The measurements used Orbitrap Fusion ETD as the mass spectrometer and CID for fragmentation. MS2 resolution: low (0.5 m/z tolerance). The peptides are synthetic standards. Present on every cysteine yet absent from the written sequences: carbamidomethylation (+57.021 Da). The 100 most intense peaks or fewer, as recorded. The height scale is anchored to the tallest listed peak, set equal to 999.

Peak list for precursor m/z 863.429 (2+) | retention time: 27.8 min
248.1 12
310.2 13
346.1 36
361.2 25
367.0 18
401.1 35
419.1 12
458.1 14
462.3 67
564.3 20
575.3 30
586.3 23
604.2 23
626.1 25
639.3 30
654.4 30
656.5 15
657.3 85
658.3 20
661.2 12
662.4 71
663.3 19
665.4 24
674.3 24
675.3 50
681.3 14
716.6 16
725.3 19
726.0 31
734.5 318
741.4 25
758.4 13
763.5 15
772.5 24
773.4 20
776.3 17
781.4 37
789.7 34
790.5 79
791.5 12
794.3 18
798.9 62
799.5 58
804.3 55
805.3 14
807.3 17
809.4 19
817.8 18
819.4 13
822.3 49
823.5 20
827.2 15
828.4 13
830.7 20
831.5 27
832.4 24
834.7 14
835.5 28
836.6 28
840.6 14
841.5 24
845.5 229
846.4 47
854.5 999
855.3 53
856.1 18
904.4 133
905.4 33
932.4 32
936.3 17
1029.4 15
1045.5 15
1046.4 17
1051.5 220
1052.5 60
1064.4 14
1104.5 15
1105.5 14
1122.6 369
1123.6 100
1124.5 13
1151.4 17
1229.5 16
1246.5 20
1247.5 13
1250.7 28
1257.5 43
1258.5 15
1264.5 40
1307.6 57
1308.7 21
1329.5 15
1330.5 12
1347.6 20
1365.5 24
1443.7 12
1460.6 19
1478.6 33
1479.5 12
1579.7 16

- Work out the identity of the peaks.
    854.5 prec-H2O²⁺
  1122.6 y10
  734.5 y13²⁺
  1051.5 y9
  904.4 y8
  1123.6 y10 isotope
  657.3 b6-H2O
  790.5 y7
  662.4 y6
  462.3 y4
  798.9 y14²⁺
  1052.5 y9 isotope
  1307.6 y12
  804.3 b7-H2O
  675.3 b6
  822.3 b7
  1264.5 b11
  401.1 b3-H2O
  1478.6 b13
  905.4 y8 isotope
  654.4 y12²⁺
  575.3 y5
  1250.7 y11
  361.2 y3
  772.5 y7-H2O
  1365.5 b12
  604.2 b5
  586.3 b5-H2O
  1308.7 y12 isotope
  823.5 b7 isotope
  658.3 b6-H2O isotope
  663.3 y6 isotope
  791.5 y7 isotope
  1479.5 b13 isotope

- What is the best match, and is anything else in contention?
  EECGKAFNQSLTLTK
Est. probability: 0.99

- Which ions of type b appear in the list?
  b5, b6, b7, b11, b12 and b13.

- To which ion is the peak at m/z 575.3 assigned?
  The identity of the m/z 575.3 peak is y5: the last 5 residues (LTLTK), charge 1+.

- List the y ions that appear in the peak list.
  y3, y4, y5, y6, y7, y8, y9, y10, y11, y12, y13 and y14.

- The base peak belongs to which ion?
  The ion at m/z 854.5 is prec-H2O²⁺, corresponding to the whole peptide after loss of water.